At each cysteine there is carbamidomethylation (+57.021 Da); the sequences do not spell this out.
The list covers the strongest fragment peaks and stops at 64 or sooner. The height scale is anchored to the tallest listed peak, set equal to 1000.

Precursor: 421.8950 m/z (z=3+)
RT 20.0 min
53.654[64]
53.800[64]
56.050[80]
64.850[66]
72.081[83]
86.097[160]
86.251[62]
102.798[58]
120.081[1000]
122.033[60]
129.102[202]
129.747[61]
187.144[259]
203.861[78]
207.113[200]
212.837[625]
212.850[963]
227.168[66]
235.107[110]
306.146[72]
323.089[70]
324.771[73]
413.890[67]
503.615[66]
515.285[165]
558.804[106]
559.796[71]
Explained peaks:
515.285 → y10^2
558.804 → y11^2 +S
235.107 → b2 +FS
129.102 → y1-H2O
207.113 → a2
120.081 → immonium F
Candidates, best first:
- FSGARPTPTTTK [60%]
Observed mass: 1262.663 Da

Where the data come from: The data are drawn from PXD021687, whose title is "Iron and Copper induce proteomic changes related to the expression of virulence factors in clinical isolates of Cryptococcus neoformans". The sample was sourced from Cryptococcus neoformans VNI. Sample details: strain: clinical isolate 2807 (VNI); material: cytoplasmic protein extract of yeast cells; medium: minimal medium. Proteolytic enzyme: trypsin. MS used: Q Exactive HF.